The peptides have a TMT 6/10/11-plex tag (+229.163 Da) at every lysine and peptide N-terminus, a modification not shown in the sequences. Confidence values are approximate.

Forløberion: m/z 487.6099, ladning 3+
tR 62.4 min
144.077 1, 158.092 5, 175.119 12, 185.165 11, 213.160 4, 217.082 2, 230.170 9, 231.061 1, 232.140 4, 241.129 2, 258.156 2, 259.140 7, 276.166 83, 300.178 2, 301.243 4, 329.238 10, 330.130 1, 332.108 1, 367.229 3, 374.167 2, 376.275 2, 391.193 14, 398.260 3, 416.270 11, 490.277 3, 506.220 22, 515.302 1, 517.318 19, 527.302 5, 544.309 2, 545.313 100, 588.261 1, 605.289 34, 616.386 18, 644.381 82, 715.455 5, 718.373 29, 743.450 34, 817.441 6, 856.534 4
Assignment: VSEVVLVDDTR - high, 99%
Chemical formula: C60[13C]4H110N15[15N]O22; Monoisotopic mass: 1459.8085 Da; Intensity explained: 97%; Bond coverage: 10 of 10; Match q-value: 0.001; Precursor neutral mass: 1459.808 Da
Fragment annotation:
m/z 158.092: y1-NH3
m/z 175.119: y1
m/z 185.165: VL-CO internal
m/z 213.160: VL internal
m/z 217.082: SE internal
m/z 230.170: cleaved tag
m/z 231.061: DD internal
m/z 258.156: y2-H2O
m/z 259.140: y2-NH3
m/z 276.166: y2
m/z 301.243: a1
m/z 329.238: b1
m/z 330.130: VDD internal
m/z 332.108: DDT internal
m/z 374.167: y3-NH3
m/z 391.193: y3
m/z 398.260: b2-H2O
m/z 416.270: b2
m/z 506.220: y4
m/z 517.318: a3
m/z 527.302: b3-H2O
m/z 545.313: b3
m/z 588.261: y5-NH3
m/z 605.289: y5
m/z 616.386: a4
m/z 644.381: b4
m/z 715.455: a5
m/z 718.373: y6
m/z 743.450: b5
m/z 817.441: y7
m/z 856.534: b6

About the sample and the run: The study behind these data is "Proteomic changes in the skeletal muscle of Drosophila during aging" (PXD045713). The sample material stems from Drosophila melanogaster. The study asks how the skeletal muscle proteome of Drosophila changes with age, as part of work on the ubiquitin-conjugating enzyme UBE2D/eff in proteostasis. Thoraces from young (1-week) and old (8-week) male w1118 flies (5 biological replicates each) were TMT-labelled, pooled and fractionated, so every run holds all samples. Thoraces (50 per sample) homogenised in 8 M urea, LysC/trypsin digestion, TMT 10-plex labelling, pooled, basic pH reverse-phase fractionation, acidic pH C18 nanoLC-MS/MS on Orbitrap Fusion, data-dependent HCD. The enzyme used for digestion was trypsin. Mass spectrometer Orbitrap Fusion, fragmentation HCD.